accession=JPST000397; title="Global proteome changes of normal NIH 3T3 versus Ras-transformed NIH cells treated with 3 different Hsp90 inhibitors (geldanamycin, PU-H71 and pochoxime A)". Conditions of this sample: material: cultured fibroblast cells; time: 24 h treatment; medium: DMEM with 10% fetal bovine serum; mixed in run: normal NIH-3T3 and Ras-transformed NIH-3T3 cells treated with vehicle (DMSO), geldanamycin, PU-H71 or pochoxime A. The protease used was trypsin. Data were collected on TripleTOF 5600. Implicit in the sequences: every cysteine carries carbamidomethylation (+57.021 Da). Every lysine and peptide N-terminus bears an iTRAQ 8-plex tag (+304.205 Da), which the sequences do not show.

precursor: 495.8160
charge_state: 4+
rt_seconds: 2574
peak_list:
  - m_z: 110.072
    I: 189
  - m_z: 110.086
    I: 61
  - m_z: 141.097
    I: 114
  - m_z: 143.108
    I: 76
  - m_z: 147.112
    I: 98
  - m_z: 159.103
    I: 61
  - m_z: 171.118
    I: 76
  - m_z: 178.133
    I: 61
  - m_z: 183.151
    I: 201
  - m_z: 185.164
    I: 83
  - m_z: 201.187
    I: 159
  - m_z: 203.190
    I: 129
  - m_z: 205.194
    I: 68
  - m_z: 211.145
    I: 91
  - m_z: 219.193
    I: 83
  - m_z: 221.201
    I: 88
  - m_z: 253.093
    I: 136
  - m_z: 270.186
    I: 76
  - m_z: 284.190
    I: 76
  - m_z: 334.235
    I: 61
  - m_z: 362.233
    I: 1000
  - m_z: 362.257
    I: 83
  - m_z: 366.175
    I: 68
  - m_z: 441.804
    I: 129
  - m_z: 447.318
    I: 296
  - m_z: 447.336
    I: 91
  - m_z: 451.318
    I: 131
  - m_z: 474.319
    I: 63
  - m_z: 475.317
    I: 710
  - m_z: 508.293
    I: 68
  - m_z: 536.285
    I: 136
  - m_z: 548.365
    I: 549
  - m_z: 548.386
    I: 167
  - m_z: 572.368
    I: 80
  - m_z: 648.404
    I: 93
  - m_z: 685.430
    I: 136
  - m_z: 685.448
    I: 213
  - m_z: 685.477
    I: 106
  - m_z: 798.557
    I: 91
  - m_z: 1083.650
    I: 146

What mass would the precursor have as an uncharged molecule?
Result 1979.235 Da; calc: (m/z − 1.00728) × 4.

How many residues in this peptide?
13 residues.

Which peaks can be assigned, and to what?
451.318 y1 +K | 548.365 y2 +P | 685.430 y3 +H | 1083.650 y7 | 648.404 y9^2 +LV | 362.233 b1 +G | 475.317 b2 +I | 572.368 b3 +P | 685.448 b4 +I | 334.235 a1 | 447.318 a2 | 211.145 int(IP) | 253.093 int(DH) | 366.175 int(LDH) | 110.072 H immonium

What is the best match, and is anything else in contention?
GIPILVGLLDHPK (0.99)

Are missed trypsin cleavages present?
Zero.